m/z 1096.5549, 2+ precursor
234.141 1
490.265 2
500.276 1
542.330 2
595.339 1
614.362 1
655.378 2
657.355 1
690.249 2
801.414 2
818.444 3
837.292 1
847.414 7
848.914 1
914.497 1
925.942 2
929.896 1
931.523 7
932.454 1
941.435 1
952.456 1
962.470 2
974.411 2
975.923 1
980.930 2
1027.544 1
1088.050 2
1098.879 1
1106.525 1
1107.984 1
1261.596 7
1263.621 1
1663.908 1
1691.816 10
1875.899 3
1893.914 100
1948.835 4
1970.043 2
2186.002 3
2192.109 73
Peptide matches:
#1 TNLIVNYLPQNM[+15.9949]TQEELR, probability 0.60
Interpreted peaks: 655.378 is b6, 801.414 is b7-17, 818.444 is b7, 914.497 is b8-17, 931.523 is b8, 932.454 is y15^2+, 1088.050 is parent-17^2+, 1261.596 is y10, 2192.109 is parent

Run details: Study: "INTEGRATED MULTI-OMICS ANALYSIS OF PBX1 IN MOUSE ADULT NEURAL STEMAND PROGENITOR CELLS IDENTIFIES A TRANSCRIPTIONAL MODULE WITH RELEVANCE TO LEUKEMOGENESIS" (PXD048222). The specimen is from Mus musculus. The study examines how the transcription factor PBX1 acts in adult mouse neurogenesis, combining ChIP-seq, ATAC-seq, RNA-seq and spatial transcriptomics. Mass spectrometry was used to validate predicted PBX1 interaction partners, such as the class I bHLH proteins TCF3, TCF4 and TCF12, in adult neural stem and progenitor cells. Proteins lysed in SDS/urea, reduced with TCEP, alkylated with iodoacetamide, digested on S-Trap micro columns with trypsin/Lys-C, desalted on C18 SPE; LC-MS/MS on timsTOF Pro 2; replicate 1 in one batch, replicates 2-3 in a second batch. The proteins were cleaved with trypsin. Instrument used: timsTOF Pro 2. Fragment peaks have been charge-reduced to 1+ wherever their charge could be determined.